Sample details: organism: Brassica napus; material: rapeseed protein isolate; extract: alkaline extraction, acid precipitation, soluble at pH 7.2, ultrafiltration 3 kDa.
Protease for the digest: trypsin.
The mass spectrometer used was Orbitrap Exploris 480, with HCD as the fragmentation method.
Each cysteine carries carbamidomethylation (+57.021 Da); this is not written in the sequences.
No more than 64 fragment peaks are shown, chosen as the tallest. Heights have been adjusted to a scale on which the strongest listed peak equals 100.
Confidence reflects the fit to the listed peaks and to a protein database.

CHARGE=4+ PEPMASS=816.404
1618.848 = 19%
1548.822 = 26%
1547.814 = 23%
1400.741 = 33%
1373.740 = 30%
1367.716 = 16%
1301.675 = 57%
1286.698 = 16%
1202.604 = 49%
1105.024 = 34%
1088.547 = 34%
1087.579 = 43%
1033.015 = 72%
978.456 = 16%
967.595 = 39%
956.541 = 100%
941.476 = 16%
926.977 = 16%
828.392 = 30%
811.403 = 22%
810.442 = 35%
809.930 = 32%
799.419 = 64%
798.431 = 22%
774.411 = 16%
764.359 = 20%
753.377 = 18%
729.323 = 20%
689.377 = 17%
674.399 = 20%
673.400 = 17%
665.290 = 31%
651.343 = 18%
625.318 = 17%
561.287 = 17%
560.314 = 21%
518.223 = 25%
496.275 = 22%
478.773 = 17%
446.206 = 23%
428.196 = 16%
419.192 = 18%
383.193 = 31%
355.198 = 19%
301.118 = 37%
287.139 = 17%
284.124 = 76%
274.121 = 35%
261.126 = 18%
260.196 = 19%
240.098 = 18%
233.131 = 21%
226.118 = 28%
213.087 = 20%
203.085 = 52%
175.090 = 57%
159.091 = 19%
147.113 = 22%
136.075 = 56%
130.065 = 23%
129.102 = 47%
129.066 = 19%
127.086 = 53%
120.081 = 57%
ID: AMAATPADVIEQPDAYAFVVDMPGIKGDEIK - 99%
Modified residues: none | Molecular formula: C145H228N34O47S2 | Monoisotopic mass: 3261.5938 Da | Matched intensity: 65% | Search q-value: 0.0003 | Protein match: (rape) hypothetical protein (DARMORV10_A10P25740.1, I7DDY9) | Residues: 40-70 | Order taken from the database: A1-M2, A4-T5, P6-D8, E11-Q12, P13-D14, A15-Y16, P23-I25, G27-E29
Identified fragments:
147.11 y1+
260.20 y2+
561.29 y5+
689.38 y6+
956.54 y9+
478.77 y9++
1087.58 y10+
1202.60 y11+
1301.68 y12+
651.34 y12++
1400.74 y13+
1547.81 y14+
774.41 y14++
1618.85 y15+
809.93 y15++
926.98 y17++
1033.02 y19++
203.09 b2+
274.12 b3+
446.21 b5+
729.32 b8+
828.39 b9+
941.48 b10+
129.10 y1-H2O+
428.20 b5-H2O+
175.09 a2+
213.09 PD internal
226.12 QP internal
284.12 PAD internal
383.19 PADV internal
496.28 PADVI internal
518.22 PDAYA internal
625.32 PADVIE internal
665.29 PDAYAF internal
120.08 immonium F
136.08 immonium Y
1548.82 y14+ 13C